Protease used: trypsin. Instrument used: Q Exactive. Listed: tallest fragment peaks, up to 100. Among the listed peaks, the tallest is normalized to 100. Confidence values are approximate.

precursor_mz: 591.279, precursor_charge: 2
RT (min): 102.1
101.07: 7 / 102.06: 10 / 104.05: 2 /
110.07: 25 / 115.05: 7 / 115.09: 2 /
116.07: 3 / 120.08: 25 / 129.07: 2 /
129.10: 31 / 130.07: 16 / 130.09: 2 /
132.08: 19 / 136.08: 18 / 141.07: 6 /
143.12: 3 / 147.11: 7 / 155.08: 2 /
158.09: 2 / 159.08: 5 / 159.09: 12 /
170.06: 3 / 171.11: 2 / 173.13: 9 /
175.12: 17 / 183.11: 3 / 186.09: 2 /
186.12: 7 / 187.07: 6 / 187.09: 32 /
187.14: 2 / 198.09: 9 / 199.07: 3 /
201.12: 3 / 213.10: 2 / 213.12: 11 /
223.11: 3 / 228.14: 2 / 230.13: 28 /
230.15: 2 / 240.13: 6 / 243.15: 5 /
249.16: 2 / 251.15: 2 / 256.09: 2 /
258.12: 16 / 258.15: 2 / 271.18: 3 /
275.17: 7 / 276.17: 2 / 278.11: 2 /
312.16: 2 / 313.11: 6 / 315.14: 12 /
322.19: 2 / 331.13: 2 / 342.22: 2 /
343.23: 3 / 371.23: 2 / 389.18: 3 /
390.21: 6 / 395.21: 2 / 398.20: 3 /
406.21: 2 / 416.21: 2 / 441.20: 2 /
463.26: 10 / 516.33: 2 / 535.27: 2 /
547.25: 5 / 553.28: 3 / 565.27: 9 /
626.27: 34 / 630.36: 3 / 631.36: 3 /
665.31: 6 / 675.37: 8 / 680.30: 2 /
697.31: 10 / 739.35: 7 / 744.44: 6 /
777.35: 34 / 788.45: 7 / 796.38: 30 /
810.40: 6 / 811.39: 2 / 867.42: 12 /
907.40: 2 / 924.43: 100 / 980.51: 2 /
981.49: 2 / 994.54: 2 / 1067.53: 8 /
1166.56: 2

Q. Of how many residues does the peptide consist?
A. Peptide length = 11 residues.

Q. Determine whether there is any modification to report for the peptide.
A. Yes, the following: carbamidomethylation on C8.

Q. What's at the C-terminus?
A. Arginine, symbol R.

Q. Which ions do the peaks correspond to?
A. y1+ +R = 175.12 | y2+ +F = 322.19 | y5+ +GC[Carbamidomethyl]S = 626.27 | y6+ +I = 739.35 | y7+ +G = 796.38 | y8+ +A = 867.42 | y9+ +G = 924.43 | b2+ +AW = 258.12 | b3+ +G = 315.14 | y1-NH3+ = 158.09 | y10-NH3++ = 547.25 | a2+ = 230.13 | int GAG = 186.09 | int GIG = 228.14 | imm F = 120.08 | imm W = 159.09

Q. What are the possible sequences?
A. AWGAGIGC[Carbamidomethyl]SFR
How sure: 0.99